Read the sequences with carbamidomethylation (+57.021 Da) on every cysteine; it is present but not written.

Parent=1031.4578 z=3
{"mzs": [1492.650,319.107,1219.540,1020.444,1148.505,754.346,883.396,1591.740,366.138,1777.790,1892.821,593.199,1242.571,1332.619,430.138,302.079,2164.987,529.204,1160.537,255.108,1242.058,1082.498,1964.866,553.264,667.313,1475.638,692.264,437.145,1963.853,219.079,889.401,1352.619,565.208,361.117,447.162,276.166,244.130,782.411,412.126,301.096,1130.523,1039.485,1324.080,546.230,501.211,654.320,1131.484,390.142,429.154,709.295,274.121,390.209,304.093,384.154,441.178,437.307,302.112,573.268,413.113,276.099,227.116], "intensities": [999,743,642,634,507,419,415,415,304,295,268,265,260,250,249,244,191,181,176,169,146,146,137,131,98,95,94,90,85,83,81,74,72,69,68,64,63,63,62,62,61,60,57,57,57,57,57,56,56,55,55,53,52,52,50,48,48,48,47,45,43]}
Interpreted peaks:
  219.08 internal-M[+15.9949]A
  244.13 internal-GVS
  255.11 b(3)-CH4SO
  274.12 internal-CL
  276.10 internal-GM[+15.9949]A
  276.17 y(2)
  301.10 b(3)-H2O
  302.08 b(3)-NH3
  302.11 internal-DW
  319.11 b(3)
  384.15 internal-GYY
  390.14 b(4)
  390.21 y(3)
  429.15 b(5)-H2O
  430.14 b(5)-NH3
  441.18 internal-GYYG
  447.16 b(5)
  546.23 b(6)-CH4SO
  553.26 y(4)
  593.20 b(6)-NH3
  667.31 y(5)
  709.30 b(7)-CH4SO
  754.35 y(6)
  883.40 y(7)
  889.40 y(14)++
  1020.44 y(8)
  1082.50 y(18)++
  1131.48 y(9)-NH3
  1148.51 y(9)
  1160.54 y(20)++
  1219.54 y(10)
  1242.06 y(21)++
  1332.62 y(11)
  1475.64 y(12)-NH3
  1492.65 y(12)
  1591.74 y(13)
  1777.79 y(14)
  1892.82 y(15)
  1963.85 y(16)
  1964.87 y(16) isotope
Sequences that fit:
  NGM[+15.9949]AGYYGVSLADWVCLAQHESNYNTR [0.99]
Chemical formula: C133H194N38O44S2; Error: -1.2 ppm; Intensity explained: 81%; Neutral mass: 3091.352 Da

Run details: The peptides result from digestion with trypsin. Measured on Q Exactive Plus.